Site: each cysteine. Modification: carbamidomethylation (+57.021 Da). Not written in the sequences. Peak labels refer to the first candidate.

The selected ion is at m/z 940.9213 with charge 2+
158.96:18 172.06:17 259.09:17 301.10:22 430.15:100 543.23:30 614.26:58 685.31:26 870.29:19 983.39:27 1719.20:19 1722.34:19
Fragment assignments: 172.06 b1+, 259.09 int EE, 301.10 b2+, 430.15 b3+, 543.23 b4+
First choice: (ac)-EEEINYDSQTMNIPR (confidence 90%)
Mods: acetylation on the N-terminus
Formula: C78H121N21O31S
Calculated mass: 1879.8258 Da
Error: +1.2 ppm
Explained intensity: 50%
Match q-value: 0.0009
Observed mass: 1879.828 Da
Residues the ladder does not order: N5-R15

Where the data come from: Sample from Mus musculus. Recorded for this sample: material: whole brain lysate immunoprecipitate; treatment: control IgG IP; extract: gel plug in-gel tryptic digest. The proteins were cleaved with trypsin. Mass spectrometer used: Q Exactive Plus.